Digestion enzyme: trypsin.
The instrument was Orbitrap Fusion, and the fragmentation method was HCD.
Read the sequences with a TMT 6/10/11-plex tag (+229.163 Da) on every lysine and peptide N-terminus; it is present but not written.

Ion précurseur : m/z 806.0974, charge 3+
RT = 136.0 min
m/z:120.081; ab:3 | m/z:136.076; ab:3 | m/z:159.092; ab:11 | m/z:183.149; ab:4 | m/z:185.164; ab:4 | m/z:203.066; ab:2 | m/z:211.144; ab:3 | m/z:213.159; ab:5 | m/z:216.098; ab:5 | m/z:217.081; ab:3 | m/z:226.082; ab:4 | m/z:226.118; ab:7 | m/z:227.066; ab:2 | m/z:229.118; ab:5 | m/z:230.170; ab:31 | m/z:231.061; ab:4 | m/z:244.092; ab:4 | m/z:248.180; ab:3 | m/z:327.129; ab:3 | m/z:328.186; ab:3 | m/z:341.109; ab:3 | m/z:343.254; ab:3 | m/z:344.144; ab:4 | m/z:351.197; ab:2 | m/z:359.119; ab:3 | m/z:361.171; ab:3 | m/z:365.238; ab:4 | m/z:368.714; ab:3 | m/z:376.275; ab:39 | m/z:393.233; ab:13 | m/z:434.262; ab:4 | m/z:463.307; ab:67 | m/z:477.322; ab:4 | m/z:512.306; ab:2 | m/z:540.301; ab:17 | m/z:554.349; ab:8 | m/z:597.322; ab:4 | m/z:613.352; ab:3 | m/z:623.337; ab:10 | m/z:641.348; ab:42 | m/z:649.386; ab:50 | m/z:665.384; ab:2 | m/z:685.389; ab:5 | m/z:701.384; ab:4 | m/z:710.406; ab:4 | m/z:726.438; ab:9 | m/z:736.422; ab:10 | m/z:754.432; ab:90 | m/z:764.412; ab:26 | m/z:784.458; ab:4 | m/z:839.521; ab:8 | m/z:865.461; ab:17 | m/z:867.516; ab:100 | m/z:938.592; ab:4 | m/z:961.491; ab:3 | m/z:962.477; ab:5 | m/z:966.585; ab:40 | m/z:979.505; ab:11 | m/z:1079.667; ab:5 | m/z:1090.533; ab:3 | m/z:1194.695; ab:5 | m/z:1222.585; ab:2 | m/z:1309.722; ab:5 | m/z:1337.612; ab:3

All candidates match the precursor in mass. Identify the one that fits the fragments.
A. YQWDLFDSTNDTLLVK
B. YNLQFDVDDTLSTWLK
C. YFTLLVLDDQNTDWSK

C, peptide YFTLLVLDDQNTDWSK.

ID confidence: very strong, 99%
Annotated peaks:
- 376.275: y1
- 463.307: y2
- 649.386: y3
- 764.412: y4
- 865.461: y5
- 979.505: y6
- 1222.585: y8
- 1337.612: y9
- 393.233: b1
- 540.301: b2
- 641.348: b3
- 754.432: b4
- 867.516: b5
- 966.585: b6
- 1079.667: b7
- 1194.695: b8
- 1309.722: b9
- 961.491: y6-18
- 962.477: y6-17
- 1090.533: y7-17
- 623.337: b3-18
- 736.422: b4-18
- 365.238: a1
- 512.306: a2
- 613.352: a3
- 726.438: a4
- 839.521: a5
- 938.592: a6
- 185.164: internal LV-28
- 203.066: internal DD-28
- 213.159: internal LV
- 216.098: internal NT
- 217.081: internal TD
- 229.118: internal LD
- 231.061: internal DD
- 244.092: internal DQ
- 328.186: internal VLD
- 344.144: internal LDD
- 359.119: internal DDQ
- 120.081: imm(F)
- 136.076: imm(Y)
- 159.092: imm(W)
- 230.170: tag ion